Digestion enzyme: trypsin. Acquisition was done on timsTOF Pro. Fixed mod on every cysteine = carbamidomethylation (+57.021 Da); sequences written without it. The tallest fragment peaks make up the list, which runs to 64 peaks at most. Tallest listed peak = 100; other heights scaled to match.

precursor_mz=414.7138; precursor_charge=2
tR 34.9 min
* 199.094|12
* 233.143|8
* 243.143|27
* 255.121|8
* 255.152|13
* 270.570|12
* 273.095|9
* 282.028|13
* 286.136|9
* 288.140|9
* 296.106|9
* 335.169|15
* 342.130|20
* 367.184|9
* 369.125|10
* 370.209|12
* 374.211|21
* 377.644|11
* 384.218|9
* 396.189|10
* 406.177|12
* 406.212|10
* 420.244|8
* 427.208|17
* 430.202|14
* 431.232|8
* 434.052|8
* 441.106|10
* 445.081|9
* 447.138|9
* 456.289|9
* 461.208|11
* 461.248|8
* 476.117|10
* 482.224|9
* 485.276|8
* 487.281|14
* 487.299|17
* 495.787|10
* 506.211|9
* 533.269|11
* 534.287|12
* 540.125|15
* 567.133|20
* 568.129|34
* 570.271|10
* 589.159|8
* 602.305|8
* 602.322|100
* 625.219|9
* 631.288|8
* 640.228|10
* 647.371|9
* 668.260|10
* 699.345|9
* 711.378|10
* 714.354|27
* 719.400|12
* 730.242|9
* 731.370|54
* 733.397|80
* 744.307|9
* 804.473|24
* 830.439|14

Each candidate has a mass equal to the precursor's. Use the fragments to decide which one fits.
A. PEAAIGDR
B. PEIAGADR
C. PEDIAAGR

C: PEDIAAGR. Ion types: b and y; matched: 2 for A, 2 for B and 5 for C.

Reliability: firm, 98%
Annotated peaks: 342.130 -> b3 | 374.211 -> y4 | 487.299 -> y5 | 602.322 -> y6 | 714.354 -> y7-NH3 | 731.370 -> y7